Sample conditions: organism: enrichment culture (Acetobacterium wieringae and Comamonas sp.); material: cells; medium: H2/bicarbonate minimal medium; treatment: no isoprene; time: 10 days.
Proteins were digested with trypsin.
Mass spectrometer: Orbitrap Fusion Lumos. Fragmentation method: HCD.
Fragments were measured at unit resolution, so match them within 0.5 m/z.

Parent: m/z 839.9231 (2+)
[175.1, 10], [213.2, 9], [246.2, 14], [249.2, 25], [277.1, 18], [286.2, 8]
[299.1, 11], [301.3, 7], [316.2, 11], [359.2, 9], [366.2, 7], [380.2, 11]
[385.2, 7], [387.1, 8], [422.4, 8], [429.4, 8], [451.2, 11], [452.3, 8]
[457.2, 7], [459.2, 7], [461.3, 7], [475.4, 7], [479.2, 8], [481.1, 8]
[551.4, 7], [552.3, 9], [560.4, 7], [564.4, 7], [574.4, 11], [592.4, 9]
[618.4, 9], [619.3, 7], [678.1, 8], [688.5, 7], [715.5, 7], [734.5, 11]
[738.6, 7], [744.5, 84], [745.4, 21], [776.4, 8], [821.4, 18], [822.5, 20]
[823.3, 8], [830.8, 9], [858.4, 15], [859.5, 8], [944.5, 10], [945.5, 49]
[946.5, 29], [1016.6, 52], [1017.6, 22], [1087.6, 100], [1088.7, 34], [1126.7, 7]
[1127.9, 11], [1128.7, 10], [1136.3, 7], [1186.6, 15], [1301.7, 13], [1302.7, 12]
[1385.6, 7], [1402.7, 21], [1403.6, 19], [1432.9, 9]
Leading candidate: IYTDVAASNPSSGQLR
Confidence: very high, 99%
Modifications: none; Formula: C71H115N21O26; Explained intensity: 66%; Neutral mass: 1677.832 Da
Interpreted peaks: y1 175.1; y5 560.4; y7 744.5; y8 858.4; y9 945.5; y10 1016.6; y11 1087.6; y12 1186.6; y13 1301.7; y14 1402.7; b2 277.1; b5 592.4; b7 734.5; b8 821.4; y14-NH3 1385.6; b4-H2O 475.4; b5-H2O 574.4; a2 249.2; a5 564.4; prec-H2O(2+) 830.8; y7 isotope 745.4; y8 isotope 859.5; y9 isotope 946.5; y10 isotope 1017.6; y11 isotope 1088.7; y13 isotope 1302.7; y14 isotope 1403.6